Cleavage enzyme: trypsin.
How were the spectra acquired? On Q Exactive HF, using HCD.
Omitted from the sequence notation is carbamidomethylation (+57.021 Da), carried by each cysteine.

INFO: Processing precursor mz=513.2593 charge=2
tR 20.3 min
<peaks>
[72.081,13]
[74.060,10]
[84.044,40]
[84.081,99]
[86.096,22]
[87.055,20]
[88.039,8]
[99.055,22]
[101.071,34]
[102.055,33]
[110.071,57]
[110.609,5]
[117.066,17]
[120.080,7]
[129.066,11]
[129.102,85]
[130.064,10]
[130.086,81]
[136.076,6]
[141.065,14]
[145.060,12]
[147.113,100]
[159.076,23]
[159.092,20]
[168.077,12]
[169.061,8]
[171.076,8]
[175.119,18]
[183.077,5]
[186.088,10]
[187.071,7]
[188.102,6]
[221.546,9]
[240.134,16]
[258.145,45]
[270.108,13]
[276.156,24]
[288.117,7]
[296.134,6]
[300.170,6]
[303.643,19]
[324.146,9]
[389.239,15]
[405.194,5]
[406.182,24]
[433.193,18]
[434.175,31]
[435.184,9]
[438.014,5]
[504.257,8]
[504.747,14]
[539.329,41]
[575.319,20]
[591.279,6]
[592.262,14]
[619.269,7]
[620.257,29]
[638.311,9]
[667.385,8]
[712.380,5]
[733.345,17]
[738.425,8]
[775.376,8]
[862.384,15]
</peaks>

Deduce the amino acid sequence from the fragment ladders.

The 2+ precursor ion, m/z 513.2593, has neutral mass 1024.504 Da.

The y series goes from the C-terminus, and its starting value is water plus a proton (19.018):
y1 147.113: +128.095 = K
y2 276.156: +129.043 = E
y3 389.239: +113.083 = L/I
y4 575.319: +186.080 = W
y5 712.380: +137.061 = H
Between the last y ion and the whole peptide (MH+): 313.13 = a stretch that the mass alone does not identify

So far the sequence reads (313.13 Da)HWLEK, with masses in place of the unread parts. Mass does not tell L from I, so L stands for either.

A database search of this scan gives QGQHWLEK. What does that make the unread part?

Gap 313.13 -> QGQ (313.139)
Its calculated mass is 1024.509 Da, and the precursor gives 1024.504.

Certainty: almost certain
Matched peaks: 84.044 = imm E-H2O, 84.081 = imm K-NH3, 86.096 = imm L/I, 101.071 = a1, 102.055 = imm E, 110.071 = imm H, 129.102 = y1-H2O, 130.086 = y1-NH3, 147.113 = y1, 159.092 = imm W, 168.077 = b2-H2O, 169.061 = b2-NH3, 186.088 = b2, 258.145 = y2-H2O, 276.156 = y2, 296.134 = b3-H2O, 300.170 = int. WL, 324.146 = int. HW, 389.239 = y3, 433.193 = b4-H2O, 434.175 = b4-NH3, 504.257 = parent-H2O++, 504.747 = parent-NH3++, 575.319 = y4, 619.269 = b5-H2O, 620.257 = b5-NH3, 712.380 = y5, 733.345 = b6-NH3, 862.384 = b7-NH3